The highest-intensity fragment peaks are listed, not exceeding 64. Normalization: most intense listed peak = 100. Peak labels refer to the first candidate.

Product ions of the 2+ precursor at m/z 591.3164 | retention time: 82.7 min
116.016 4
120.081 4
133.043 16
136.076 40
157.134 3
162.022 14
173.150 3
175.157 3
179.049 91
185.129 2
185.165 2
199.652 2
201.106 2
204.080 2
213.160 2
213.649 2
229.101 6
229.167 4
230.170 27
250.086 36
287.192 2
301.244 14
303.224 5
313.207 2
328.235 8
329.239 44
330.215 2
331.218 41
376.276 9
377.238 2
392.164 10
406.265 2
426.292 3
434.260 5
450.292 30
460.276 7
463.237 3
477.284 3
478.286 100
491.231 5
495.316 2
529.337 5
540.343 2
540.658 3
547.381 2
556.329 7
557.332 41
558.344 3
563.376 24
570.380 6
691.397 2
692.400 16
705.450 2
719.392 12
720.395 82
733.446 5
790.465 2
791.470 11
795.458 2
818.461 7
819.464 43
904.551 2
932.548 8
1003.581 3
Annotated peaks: 133.04 -> C(cam) immonium, 136.08 -> Y immonium, 157.13 -> int. LA-CO, 179.05 -> y1, 185.13 -> int. LA, 185.17 -> int. VL-CO, 201.11 -> int. PM-CO, 213.16 -> int. VL, 229.10 -> int. PM, 230.17 -> tag ion, 250.09 -> y2, 301.24 -> a1, 329.24 -> b1, 392.16 -> int. PMY, 426.29 -> b2, 491.23 -> int. PMYV, 529.34 -> a3, 557.33 -> b3, 558.34 -> b3 isotope, 692.40 -> a4, 720.40 -> b4, 791.47 -> a5, 819.46 -> b5, 904.55 -> a6, 932.55 -> b6, 1003.58 -> b7
First choice: (tmt)-VPMYVLAC(cam) (99%)
PTMs: a TMT 6/10/11-plex tag on the N-terminus and carbamidomethylation on C8
Monoisotopic mass: 1180.6187 Da
Error: -0.4 ppm
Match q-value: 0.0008
Measured neutral mass: 1180.618 Da
Peptide ends: one end was not made by the enzyme

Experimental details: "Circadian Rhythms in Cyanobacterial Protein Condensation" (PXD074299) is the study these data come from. Origin (species): Synechococcus elongatus PCC 7942 = FACHB-805. The study asks how the circadian clock controls glycogen metabolism in the cyanobacterium Synechococcus elongatus PCC 7942, focusing on rhythmic condensation of glycogen synthase GlgA. Cells collected at dawn and dusk were separated into insoluble pellet and soluble supernatant fractions, and their proteomes were compared by TMT-labelled quantitative proteomics. Conditions of this sample: strain: PCC 7942; time: dusk; extract: insoluble pellet fraction. Proteolysis: trypsin. Instrument used: Orbitrap Fusion Lumos. Fragmentation used: HCD.